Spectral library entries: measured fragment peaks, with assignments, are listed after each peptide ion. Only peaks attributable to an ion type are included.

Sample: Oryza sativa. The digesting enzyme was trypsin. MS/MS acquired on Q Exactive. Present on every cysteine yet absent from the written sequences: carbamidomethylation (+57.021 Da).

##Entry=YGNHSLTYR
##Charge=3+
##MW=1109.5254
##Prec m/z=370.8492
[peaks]
110.07 -> I=61 = H immonium; 112.09 -> I=3 = R-NH3 immonium; 136.08 -> I=100 = Y immonium; 158.09 -> I=13 = y1-NH3; 175.12 -> I=35 = y1; 320.17 -> I=6 = y5 2+; 338.18 -> I=19 = y2; 388.71 -> I=12 = y6 2+; 439.23 -> I=11 = y3; 465.73 -> I=5 = y8-NH3 2+
552.32 -> I=10 = y4; 639.34 -> I=17 = y5
//
Est. probability: 99%

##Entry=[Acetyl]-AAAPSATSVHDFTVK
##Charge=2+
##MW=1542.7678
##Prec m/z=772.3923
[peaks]
110.07 -> I=2 = H immonium; 114.06 -> I=2 = b1; 129.10 -> I=5 = y1-H2O; 130.09 -> I=6 = y1-NH3; 147.11 -> I=6 = y1; 157.10 -> I=8 = a2; 167.08 -> I=3 = b2-H2O; 185.09 -> I=100 = b2; 201.12 -> I=2 = TV internal; 228.13 -> I=9 = a3
238.12 -> I=4 = b3-H2O; 256.13 -> I=23 = b3; 347.23 -> I=3 = y3; 494.29 -> I=3 = y4; 596.30 -> I=3 = y11 2+; 636.32 -> I=3 = y12-NH3 2+; 644.83 -> I=36 = y12 2+; 680.34 -> I=4 = y13 2+; 746.38 -> I=10 = y6; 845.46 -> I=3 = y7
932.48 -> I=7 = y8; 1033.53 -> I=10 = y9; 1104.56 -> I=7 = y10; 1191.60 -> I=8 = y11; 1270.63 -> I=3 = y12-H2O; 1288.65 -> I=28 = y12
//
Est. probability: 99%